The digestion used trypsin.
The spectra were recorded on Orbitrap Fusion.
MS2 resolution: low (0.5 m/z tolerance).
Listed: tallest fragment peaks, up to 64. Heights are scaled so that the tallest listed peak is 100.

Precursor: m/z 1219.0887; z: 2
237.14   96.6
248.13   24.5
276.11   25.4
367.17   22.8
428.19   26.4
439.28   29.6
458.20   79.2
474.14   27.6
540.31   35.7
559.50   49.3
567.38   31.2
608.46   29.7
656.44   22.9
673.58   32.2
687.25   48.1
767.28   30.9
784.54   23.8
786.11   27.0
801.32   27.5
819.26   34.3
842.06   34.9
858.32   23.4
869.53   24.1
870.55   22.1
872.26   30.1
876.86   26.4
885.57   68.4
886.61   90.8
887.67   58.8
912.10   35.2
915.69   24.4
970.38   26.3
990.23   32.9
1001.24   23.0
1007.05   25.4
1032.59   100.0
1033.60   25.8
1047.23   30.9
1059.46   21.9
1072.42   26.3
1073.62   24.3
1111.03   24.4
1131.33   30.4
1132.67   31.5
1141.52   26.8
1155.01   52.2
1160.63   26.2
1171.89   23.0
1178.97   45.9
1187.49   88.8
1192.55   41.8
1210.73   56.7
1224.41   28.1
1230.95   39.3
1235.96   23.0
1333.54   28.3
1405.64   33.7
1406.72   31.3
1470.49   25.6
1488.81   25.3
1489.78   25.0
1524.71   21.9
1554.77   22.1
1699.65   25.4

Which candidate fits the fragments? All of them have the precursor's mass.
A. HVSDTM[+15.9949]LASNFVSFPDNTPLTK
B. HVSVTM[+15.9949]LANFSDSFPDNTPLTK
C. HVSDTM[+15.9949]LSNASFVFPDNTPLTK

Which one? C, HVSDTM[+15.9949]LSNASFVFPDNTPLTK.

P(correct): 99%
Ion assignments: 1032.59 is y9, 237.14 is b2, 458.20 is y4, 885.57 is y8, 559.50 is y5, 687.25 is b6, 540.31 is b5, 1405.64 is b13, 673.58 is y6, 1406.72 is b13 iso1, 439.28 is b4, 1141.52 is b11-H2O, 1072.42 is b10, 1033.60 is y9 iso1, 248.13 is y2, 869.53 is b8-H2O, 656.44 is y6-NH3, 1524.71 is a14